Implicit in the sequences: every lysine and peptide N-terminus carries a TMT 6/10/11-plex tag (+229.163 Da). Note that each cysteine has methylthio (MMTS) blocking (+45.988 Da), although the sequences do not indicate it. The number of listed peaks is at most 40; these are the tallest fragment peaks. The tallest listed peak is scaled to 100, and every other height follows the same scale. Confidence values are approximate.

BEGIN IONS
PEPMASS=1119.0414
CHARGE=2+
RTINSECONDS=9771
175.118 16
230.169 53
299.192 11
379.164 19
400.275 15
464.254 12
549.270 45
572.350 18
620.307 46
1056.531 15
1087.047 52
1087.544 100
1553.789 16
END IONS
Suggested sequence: CIGAIAM[+15.9949]TEPGAGSDLQGVR
Estimated probability: 0.90
Modified residues: oxidation on M7; Elemental formula: C89[13C]4H158N25[15N]O31S3; Calculated mass: 2236.0853 Da; Precursor mass error: -7.6 ppm; Cleavages seen: 6 of 19; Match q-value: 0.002; Stretches of unproven order: I2-G3, I5-E9, P10-D15, L16-V19
Annotated peaks: 175.118 y1; 572.350 y5; 1056.531 y11; 379.164 b1; 549.270 b3; 620.307 b4; 1553.789 y16-CH4SO; 464.254 a2; 1087.047 p-CH4SO++; 230.169 cleaved tag; 1087.544 p-CH4SO++ isotope

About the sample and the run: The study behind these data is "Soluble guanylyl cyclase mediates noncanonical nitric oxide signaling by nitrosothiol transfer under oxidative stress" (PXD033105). Species listed for the study: Mus musculus and Rattus norvegicus. Proteolytic enzyme: trypsin. The experiment used Q Exactive HF as its mass spectrometer.